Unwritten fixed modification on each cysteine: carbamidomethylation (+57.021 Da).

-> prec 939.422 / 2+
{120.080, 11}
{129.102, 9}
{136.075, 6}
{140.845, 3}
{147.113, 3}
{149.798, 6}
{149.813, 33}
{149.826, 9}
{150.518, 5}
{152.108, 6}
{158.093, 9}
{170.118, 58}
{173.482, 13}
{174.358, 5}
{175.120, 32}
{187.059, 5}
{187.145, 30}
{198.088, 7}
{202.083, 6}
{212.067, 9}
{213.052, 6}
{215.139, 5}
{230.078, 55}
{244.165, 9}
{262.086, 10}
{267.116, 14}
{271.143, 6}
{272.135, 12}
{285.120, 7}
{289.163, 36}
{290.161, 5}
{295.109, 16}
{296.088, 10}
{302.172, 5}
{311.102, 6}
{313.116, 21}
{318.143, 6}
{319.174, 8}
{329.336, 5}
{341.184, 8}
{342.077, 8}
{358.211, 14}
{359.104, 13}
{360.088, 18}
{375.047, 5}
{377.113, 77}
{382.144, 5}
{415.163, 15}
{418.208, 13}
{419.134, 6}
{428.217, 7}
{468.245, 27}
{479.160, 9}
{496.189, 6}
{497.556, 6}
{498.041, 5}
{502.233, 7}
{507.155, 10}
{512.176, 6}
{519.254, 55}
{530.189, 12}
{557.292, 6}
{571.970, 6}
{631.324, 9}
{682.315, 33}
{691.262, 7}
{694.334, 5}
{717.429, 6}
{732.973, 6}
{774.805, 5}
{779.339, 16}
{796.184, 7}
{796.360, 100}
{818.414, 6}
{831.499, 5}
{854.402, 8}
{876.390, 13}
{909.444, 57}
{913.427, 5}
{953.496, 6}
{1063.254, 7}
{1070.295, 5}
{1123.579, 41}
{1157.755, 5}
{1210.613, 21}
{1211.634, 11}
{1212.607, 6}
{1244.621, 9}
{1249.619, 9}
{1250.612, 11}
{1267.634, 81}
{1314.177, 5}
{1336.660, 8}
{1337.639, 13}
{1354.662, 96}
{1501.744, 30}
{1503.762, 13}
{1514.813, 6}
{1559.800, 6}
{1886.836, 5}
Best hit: DNM[+15.9949]FSGSK[+86.0368]INYTENR
Certainty: probable
Also possible: none close
Modified residues: oxidation on M3 and hydroxyisobutyrylation on K8
Explained intensity: 61%
Cleavages seen: 13 of 14
Residues whose order the peaks leave open: D1-N2
Marked peaks: 796.360 y6; 1354.662 y11; 1267.634 y10; 377.113 b3; 909.444 y7; 519.254 y4; 230.078 b2; 1123.579 y8; 289.163 y2; 682.315 y5; 175.120 y1; 1501.744 y12; 1210.613 y9; 313.116 b3-CH4SO; 360.088 b3-NH3; 779.339 y6-NH3; 359.104 b3-H2O; 418.208 y3; 1337.639 y11-NH3; 272.135 y2-NH3; 1250.612 y10-NH3; 120.080 Imm-F; 262.086 internal NM[+15.9949]; 507.155 b4-NH3; 158.093 y1-NH3; 1249.619 y10-H2O; 212.067 b2-H2O; 1336.660 y11-H2O; 213.052 b2-NH3; 202.083 a2; 136.075 Imm-Y; 496.189 internal NM[+15.9949]FS; 382.144 internal M[+15.9949]FS; 302.172 internal SK[+86.0368]

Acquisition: The material is from Mus musculus. Digest: trypsin. Instrument = Q Exactive Plus; fragmentation = HCD.